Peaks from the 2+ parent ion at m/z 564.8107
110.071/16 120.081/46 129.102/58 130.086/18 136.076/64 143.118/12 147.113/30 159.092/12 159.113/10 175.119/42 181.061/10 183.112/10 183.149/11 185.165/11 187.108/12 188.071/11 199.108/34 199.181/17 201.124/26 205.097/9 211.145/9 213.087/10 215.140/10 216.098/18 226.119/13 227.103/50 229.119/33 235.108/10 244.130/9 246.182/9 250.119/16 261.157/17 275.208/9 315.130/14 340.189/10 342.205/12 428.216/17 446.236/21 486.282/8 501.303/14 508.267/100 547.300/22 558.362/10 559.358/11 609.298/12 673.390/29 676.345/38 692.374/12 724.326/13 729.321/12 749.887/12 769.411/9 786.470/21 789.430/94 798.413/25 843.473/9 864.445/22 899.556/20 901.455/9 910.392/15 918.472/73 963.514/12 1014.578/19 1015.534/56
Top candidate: IPELEQMIR, probability 0.99
Modifications: none
Molecular formula: C49H85N13O15S
Calculated monoisotopic mass: 1127.6009 Da
Share of listed intensity explained: 33%
Bonds covered: 6 of 8
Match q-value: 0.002
Precursor neutral mass: 1127.607 Da
Order not shown by the fragments: Q6-I8
Peak labels: y8++ at 508.267; y6 at 789.430; y7 at 918.472; y8 at 1015.534; y1 at 175.119; y5 at 676.345; y4 at 547.300; a2 at 183.149; b3 at 340.189; y7-NH3 at 901.455; b2 at 211.145

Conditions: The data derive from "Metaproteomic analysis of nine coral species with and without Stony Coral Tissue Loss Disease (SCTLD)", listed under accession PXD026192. Conditions of this sample: organism: Diploria labyrinthiformis; material: coral nubbin (tissue with skeleton). Proteins were subjected to digestion with trypsin. Source instrument: Orbitrap Fusion Lumos.